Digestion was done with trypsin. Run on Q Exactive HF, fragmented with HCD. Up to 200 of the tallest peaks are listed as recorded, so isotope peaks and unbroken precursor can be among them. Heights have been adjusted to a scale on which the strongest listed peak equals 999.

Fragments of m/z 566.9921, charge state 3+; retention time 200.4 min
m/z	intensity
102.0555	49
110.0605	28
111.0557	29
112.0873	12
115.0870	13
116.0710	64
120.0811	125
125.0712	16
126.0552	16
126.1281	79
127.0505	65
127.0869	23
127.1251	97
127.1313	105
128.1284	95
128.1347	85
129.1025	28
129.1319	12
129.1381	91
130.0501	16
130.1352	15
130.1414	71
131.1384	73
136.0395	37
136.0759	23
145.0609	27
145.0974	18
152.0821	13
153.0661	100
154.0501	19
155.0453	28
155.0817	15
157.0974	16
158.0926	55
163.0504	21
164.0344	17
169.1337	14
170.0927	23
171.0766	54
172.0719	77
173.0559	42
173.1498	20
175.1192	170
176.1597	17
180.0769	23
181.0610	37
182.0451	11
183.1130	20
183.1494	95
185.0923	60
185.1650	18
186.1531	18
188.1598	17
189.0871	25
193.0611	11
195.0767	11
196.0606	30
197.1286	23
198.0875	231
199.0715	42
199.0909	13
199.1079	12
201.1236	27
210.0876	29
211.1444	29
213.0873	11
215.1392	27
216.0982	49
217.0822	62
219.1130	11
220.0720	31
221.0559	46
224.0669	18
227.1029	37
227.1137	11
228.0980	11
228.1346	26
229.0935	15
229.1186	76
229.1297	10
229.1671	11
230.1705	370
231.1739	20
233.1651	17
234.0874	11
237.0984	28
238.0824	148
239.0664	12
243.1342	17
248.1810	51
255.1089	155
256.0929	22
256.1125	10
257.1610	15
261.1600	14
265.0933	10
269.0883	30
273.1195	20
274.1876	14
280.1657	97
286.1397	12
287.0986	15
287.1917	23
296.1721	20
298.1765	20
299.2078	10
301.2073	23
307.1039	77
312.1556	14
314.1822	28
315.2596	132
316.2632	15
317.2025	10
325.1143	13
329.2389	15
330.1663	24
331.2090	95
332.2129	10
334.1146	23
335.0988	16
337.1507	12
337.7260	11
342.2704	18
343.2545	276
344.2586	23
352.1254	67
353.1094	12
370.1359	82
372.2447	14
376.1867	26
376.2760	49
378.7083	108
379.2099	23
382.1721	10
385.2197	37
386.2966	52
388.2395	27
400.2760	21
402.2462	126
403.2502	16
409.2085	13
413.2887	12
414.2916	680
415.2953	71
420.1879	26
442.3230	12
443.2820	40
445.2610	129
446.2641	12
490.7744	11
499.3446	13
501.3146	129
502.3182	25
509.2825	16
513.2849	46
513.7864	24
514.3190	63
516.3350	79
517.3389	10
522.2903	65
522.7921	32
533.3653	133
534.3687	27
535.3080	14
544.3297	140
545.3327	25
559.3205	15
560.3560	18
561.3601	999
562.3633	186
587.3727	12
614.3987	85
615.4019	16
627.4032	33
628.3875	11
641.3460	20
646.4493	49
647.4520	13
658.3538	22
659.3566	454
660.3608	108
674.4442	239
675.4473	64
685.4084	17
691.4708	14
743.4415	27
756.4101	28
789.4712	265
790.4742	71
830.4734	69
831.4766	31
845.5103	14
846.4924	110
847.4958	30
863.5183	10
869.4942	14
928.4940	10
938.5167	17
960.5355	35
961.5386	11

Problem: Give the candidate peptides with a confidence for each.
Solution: [+229.1629]-GTGVDPLSELVAGVR (confidence 99%)

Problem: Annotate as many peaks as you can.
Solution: 102.0555 -> Imm-E, 112.0873 -> Imm-R-NH3, 126.1281 -> reporter, 127.1251 -> reporter, 127.1313 -> reporter, 128.1284 -> reporter, 128.1347 -> reporter, 129.1319 -> reporter, 129.1381 -> reporter, 130.1352 -> reporter, 130.1414 -> reporter, 131.1384 -> reporter, 158.0926 -> y(1)-NH3, 175.1192 -> y(1), 230.1705 -> intact tag, 231.1739 -> intact tag iso1, 257.1610 -> y(2)-NH3, 274.1876 -> y(2), 287.1917 -> b(1), 314.1822 -> y(3)-NH3, 331.2090 -> y(3), 332.2129 -> y(3) iso1, 385.2197 -> y(4)-NH3, 388.2395 -> b(2), 402.2462 -> y(4), 403.2502 -> y(4) iso1, 445.2610 -> b(3), 446.2641 -> b(3) iso1, 501.3146 -> y(5), 502.3182 -> y(5) iso1, 516.3350 -> a(4), 517.3389 -> a(4) iso1, 544.3297 -> b(4), 545.3327 -> b(4) iso1, 614.3987 -> y(6), 615.4019 -> y(6) iso1, 641.3460 -> b(5)-H2O, 659.3566 -> b(5), 660.3608 -> b(5) iso1, 743.4415 -> y(7), 756.4101 -> b(6), 830.4734 -> y(8), 831.4766 -> y(8) iso1, 869.4942 -> b(7), 938.5167 -> b(8)-H2O
Likely interfering peptide: [+229.1629]-AAAALEGDITAALER/3 at m/z 567.65, with 372.2447 -> b(2), 443.2820 -> b(3), 514.3190 -> b(4), 559.3205 -> y(5), 627.4032 -> b(5), 928.4940 -> b(8)